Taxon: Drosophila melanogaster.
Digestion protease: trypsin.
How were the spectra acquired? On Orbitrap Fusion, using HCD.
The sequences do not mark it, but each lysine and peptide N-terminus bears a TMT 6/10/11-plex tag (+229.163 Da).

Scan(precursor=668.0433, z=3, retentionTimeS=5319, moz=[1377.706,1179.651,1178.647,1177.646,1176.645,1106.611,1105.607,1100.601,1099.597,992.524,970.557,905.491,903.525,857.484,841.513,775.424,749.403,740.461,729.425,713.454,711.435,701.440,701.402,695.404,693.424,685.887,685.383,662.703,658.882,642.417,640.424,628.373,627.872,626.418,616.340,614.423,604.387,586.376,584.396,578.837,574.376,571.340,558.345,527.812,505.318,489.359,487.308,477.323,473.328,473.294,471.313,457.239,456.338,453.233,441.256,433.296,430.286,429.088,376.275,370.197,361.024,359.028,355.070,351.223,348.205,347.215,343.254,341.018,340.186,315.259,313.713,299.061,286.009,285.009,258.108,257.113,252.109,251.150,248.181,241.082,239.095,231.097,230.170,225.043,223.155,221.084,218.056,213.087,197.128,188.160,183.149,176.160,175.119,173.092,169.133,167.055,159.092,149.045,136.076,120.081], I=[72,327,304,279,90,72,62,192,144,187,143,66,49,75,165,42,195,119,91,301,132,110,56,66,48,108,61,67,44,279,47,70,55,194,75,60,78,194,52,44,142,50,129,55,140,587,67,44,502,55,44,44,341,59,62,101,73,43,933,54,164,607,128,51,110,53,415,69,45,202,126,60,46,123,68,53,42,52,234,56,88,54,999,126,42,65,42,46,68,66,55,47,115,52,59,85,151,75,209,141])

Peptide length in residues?
A total of 12 residues.

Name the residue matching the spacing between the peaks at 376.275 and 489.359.
Peak-to-peak difference 113.084; matches leucine or isoleucine (L/I), residue mass 113.084.

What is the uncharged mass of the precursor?
Subtract 1.00728 from the m/z and multiply the result by 3: 2001.108 Da.

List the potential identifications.
  LLWAQEEYNHLK (confidence 0.99)

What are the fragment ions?
imm Y = 136.08, imm W = 159.09, whole tag = 230.17, y3++ = 313.71, a1 = 315.26, b1 = 343.25, y1 = 376.28, b2 = 456.34, y2 = 489.36, a3 = 614.42, y3 = 626.42, b3 = 642.42, b4 = 713.45, y4 = 740.46, b5 = 841.51, y5 = 903.53, b6 = 970.56, b7 = 1099.60, b7 13C = 1100.60

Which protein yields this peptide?
Protein kibra (kibra, Q9VFG8), residues 169 to 180.